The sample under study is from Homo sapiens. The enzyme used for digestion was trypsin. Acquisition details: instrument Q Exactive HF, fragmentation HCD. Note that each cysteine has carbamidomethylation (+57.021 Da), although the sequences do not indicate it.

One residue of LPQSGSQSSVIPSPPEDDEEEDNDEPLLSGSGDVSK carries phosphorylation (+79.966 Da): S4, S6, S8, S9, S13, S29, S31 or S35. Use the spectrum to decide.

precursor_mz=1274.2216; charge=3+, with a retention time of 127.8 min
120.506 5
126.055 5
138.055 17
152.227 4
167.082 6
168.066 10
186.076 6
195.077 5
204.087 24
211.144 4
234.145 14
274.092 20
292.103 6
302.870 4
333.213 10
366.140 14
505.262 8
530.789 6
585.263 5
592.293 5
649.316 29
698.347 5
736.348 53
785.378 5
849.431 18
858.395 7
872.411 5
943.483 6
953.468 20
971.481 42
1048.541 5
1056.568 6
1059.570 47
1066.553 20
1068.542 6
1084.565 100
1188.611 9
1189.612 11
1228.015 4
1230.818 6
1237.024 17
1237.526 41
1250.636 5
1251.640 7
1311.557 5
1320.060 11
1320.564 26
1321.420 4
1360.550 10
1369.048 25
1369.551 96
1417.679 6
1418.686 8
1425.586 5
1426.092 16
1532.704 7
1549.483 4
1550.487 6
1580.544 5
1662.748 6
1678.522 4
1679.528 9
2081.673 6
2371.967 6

The modification is assigned to S13: LPQSGSQSSVIPS[Phospho]PPEDDEEEDNDEPLLSGSGDVSK. Looking at b10 at 971.481, b11 at 1084.565 and y25^2 at 1369.048, the match is with S13, not with S9. Supporting ion data: b10 at 971.481, b11 at 1084.565 and y25^2 at 1369.048. Fit: S13, not S8. The site that agrees with b10 at 971.481, b11 at 1084.565 and y25^2 at 1369.048 is S13 and not S6.

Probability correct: 99%
Fragment ions: 234.145: y2, 333.213: y3, 505.262: y5, 592.293: y6, 649.316: y7, 736.348: y8, 849.431: y9, 1059.570: y11, 1188.611: y12, 1417.679: y14, 1532.704: y15, 1237.024: y23^2, 1369.048: y25^2, 1425.586: y26^2, 211.144: b2, 698.347: b7, 785.378: b8, 872.411: b9, 971.481: b10, 1084.565: b11, 1228.015: y23-18^2, 1320.060: y25-98^2, 953.468: b10-18, 1066.553: b11-18, 1250.636: b13-98, 943.483: a10, 1056.568: a11, 585.263: internal PQSGSQ, 1189.612: y12 isotope, 1237.526: y23^2 isotope, 1251.640: b13-98 isotope, 1320.564: y25-98^2 isotope, 1418.686: y14 isotope, 1426.092: y26^2 isotope